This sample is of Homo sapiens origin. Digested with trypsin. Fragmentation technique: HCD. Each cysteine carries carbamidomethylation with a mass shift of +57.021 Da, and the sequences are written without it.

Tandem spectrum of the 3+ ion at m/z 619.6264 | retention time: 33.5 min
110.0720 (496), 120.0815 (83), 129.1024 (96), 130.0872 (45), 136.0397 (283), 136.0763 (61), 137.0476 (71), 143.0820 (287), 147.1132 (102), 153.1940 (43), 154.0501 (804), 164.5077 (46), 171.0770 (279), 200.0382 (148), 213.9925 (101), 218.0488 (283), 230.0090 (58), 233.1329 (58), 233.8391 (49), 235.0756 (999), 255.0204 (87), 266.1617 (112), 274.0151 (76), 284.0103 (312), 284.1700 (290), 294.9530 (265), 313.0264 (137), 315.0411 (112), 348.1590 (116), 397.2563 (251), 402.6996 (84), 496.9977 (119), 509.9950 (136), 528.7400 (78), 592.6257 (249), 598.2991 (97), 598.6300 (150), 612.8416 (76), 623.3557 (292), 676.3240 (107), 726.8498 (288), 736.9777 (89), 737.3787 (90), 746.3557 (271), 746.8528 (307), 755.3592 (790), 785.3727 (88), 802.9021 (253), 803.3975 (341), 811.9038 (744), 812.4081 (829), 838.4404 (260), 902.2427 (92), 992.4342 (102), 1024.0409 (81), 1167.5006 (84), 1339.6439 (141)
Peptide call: SM(+15.99)LGTDFNHTNPELHK 0.99
PTMs: oxidation on M2; Elemental formula: C79H121N23O27S; Monoisotopic mass: 1855.8523 Da; Precursor error: +2.7 ppm; Share of listed intensity explained: 59%; Bonds covered: 9 of 15; Species: Homo sapiens
Peak identities:
y1 147.11
y2 284.17
y3 397.26
y5 623.36
y7 838.44
y11(2+) 676.32
y12(2+) 726.85
y13(2+) 755.36
y14(2+) 811.90
b2 235.08
b3 348.16
y1-18 129.10
y1-17 130.09
y2-18 266.16
y13-18(2+) 746.36
y13-17(2+) 746.85
y14-18(2+) 802.90
y14-17(2+) 803.40
b2-64 171.08
imm H 110.07
imm F 120.08
y14(2+)+i 812.41